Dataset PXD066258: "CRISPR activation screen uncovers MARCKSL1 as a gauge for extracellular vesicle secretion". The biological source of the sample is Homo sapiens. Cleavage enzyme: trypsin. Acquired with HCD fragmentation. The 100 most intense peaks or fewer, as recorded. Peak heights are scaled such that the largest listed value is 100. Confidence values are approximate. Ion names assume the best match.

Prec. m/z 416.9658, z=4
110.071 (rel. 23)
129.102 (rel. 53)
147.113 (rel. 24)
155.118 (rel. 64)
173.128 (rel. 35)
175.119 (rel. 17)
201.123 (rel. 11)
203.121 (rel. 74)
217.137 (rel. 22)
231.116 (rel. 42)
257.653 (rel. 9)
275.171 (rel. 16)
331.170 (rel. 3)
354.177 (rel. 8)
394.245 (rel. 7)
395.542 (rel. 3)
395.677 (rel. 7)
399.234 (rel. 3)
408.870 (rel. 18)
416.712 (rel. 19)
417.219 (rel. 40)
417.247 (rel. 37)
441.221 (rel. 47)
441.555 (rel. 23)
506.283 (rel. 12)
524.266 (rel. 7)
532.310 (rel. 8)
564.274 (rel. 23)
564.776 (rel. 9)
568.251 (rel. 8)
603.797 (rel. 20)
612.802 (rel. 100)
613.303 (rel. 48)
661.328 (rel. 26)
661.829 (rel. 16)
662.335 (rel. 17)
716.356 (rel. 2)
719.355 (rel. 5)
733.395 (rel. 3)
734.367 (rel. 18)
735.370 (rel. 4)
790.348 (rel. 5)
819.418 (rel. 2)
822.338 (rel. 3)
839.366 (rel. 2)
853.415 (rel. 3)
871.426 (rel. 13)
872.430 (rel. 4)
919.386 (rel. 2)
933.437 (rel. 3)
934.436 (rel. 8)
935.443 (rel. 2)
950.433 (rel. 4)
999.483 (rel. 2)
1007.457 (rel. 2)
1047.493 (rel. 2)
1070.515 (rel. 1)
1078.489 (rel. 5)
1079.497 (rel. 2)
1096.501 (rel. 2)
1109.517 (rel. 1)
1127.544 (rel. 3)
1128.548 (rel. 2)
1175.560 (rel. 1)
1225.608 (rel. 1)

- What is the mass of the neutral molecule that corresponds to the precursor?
  (m/z − 1.00728) × 4 = 1663.834 Da.

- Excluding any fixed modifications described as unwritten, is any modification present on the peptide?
  No, there is none to report.

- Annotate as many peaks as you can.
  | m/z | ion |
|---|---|
| 147.113 | y1 |
| 275.171 | y3 |
| 532.310 | y5 |
| 734.367 | y7 |
| 871.426 | y8 |
| 999.483 | y9 |
| 1070.515 | y10 |
| 1127.544 | y11 |
| 564.274 | y11++ |
| 612.802 | y12++ |
| 408.870 | y12+++ |
| 661.328 | y13++ |
| 441.221 | y13+++ |
| 331.170 | y13++++ |
| 231.116 | b2 |
| 129.102 | y1-H2O |
| 201.123 | y2-NH3 |
| 257.653 | y5-H2O++ |
| 716.356 | y7-H2O |
| 853.415 | y8-H2O |
| 603.797 | y12-H2O++ |
| 203.121 | a2 |
| 354.177 | internal-PGAQ |
| 110.071 | imm(H) |
| 441.555 | y13+++ iso1 |
| 564.776 | y11++ iso1 |
| 613.303 | y12++ iso1 |
| 661.829 | y13++ iso1 |
| 662.335 | y13++ iso2 |
| 735.370 | y7 iso1 |
| 872.430 | y8 iso1 |
| 1128.548 | y11 iso1 |

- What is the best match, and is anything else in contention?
  VMLPPGAQHSDEKGAK (almost certain, 99%)